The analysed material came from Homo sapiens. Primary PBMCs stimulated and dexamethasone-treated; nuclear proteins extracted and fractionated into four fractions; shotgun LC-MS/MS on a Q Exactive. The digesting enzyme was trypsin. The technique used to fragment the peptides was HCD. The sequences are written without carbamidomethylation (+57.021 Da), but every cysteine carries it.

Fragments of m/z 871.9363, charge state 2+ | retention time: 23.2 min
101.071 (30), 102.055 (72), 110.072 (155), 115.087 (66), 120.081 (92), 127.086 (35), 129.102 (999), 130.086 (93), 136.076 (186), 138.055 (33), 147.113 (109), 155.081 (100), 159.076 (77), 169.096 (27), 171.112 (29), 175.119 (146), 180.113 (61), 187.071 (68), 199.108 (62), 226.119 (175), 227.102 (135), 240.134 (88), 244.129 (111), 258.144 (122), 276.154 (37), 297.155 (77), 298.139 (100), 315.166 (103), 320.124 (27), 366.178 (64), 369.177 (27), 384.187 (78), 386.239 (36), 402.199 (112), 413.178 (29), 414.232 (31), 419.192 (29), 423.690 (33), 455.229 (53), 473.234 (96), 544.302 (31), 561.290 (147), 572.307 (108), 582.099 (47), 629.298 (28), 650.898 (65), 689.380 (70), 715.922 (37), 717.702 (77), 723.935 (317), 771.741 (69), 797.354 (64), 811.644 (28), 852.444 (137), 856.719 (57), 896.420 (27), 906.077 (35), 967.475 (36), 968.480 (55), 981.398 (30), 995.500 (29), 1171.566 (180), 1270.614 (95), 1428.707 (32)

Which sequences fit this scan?
ADKSAVGFDYKGEVEK [confident]

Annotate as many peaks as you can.
E immonium (102.06) | F immonium (120.08) | y1-18 (129.10) | y1-17 (130.09) | Y immonium (136.08) | y1 (147.11) | a2 (159.08) | b2 (187.07) | y2-18 (258.14) | y2 (276.15) | b3-18 (297.16) | b3-17 (298.14) | b3 (315.17) | GFD internal (320.12) | b4-18 (384.19) | KSAV internal (386.24) | b4 (402.20) | KGEV internal (414.23) | VGFD internal (419.19) | b5-18 (455.23) | b5 (473.23) | y5 (561.29) | b6 (572.31) | y6 (689.38) | y7 (852.44) | y8 (967.48) | y10 (1171.57) | y11 (1270.61) | y13 (1428.71)